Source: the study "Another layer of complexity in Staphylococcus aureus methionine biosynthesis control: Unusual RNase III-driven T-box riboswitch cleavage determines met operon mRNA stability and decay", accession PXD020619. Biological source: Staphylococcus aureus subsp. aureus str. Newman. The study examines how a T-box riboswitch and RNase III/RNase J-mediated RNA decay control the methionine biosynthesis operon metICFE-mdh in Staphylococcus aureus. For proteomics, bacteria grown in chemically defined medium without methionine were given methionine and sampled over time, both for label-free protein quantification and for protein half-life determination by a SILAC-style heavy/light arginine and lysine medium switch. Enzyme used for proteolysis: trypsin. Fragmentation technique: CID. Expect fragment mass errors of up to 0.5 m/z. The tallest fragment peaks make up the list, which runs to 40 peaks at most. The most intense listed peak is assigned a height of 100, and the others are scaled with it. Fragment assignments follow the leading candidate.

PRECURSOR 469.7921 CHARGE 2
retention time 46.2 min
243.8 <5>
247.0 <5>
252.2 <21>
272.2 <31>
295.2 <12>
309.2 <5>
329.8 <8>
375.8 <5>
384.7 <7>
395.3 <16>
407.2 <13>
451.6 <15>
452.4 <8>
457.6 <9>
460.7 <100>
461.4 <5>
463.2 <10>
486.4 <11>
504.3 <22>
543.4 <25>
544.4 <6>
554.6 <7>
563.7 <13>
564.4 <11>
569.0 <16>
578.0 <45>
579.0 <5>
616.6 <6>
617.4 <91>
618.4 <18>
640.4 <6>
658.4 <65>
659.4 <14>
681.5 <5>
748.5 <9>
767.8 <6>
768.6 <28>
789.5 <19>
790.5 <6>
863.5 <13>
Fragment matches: no ion series assigned
Leading candidate: no reliable match
Measured neutral mass: 937.570 Da